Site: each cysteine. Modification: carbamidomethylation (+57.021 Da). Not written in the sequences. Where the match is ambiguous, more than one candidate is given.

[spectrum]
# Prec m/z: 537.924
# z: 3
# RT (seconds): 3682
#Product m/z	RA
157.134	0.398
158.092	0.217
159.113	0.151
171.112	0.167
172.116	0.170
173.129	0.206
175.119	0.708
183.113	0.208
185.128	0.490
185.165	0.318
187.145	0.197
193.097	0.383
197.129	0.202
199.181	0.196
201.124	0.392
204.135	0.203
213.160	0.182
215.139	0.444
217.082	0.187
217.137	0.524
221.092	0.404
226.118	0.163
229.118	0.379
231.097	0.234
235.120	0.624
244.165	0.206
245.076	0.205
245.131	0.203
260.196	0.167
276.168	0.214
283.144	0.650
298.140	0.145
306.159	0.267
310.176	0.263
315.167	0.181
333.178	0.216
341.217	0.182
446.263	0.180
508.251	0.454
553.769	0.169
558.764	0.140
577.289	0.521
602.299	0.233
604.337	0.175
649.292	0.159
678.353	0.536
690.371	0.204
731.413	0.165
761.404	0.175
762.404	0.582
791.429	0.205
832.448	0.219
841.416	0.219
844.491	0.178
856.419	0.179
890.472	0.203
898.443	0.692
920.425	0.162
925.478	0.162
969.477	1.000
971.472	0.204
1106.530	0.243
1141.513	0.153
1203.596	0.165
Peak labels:
| m/z | ion |
|---|---|
| 175.119 | y1 +R |
| 226.118 | y3++ +FE |
| 508.251 | y4 +G |
| 678.353 | y6 +GL |
| 841.416 | y7 +Y |
| 898.443 | y8 +G |
| 969.477 | y9 +A |
| 1106.530 | y10 +H |
| 553.769 | y10++ |
| 1203.596 | y11 +P |
| 602.299 | y11++ |
| 221.092 | b2 +YG |
| 158.092 | y1-NH3 |
| 193.097 | a2 |
Peptide matches: {"YGSTPHAGYGLGFER": "99%"}
Modified residues: none
Calculated mass: 1610.7478 Da
Backbone bonds with an ion: 10 of 14
Measured neutral mass: 1610.750 Da
Order not shown by the fragments: Y1-G2, S3-T4, G10-L11, F13-E14

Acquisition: Proteins were digested with trypsin. Instrument used: Q Exactive.